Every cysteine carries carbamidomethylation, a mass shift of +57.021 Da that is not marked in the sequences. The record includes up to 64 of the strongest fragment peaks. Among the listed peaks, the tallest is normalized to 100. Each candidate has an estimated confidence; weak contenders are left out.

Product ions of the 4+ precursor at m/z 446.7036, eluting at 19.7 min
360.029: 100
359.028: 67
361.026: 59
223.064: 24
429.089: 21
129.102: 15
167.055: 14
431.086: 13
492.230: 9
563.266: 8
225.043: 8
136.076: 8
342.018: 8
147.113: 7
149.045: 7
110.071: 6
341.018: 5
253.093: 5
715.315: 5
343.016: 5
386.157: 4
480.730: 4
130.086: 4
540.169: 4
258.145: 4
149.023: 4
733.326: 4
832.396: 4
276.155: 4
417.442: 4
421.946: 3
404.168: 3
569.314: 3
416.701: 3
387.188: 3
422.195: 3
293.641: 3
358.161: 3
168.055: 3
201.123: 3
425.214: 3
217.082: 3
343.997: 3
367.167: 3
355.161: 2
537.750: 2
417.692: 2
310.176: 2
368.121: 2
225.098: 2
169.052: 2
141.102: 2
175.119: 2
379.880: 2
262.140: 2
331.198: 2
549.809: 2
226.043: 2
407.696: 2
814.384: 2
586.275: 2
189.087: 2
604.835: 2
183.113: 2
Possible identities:
1. EHHLSEVQNM[Oxidation]ASEEK (very high, 99%)
PTMs: oxidation on M10; Matched intensity: 20%; Cleavages seen: 9 of 14; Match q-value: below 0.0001; Protein match: Isocitrate dehydrogenase [NAD] subunit, mitochondrial (Idh3b, Q91VA7); Location: 81-95; Species: Mus musculus; Neutral mass: 1782.785 Da; Order not fixed by the main ion series: E1-H3, L4-E6, S12-E13
Explained peaks:
129.102,y1-H2O
492.230,y4
563.266,y5
147.113,y1
110.071,immonium H
715.315,b6-H2O
386.157,b3-H2O
480.730,b8(2+)
130.086,y1-NH3
258.145,y2-H2O
733.326,b6
832.396,b7
276.155,y2
404.168,b3
416.701,b7(2+)
387.188,y3-H2O
293.641,b5-H2O(2+)
358.161,b6-H2O(2+)
367.167,b6(2+)
537.750,b9(2+)
407.696,b7-H2O(2+)
814.384,b7-H2O
586.275,b5-H2O

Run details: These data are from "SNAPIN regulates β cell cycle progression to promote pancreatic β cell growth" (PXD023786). The sample was prepared from Mus musculus. Protein digestion was performed with trypsin. Setup: Orbitrap Fusion Lumos, HCD.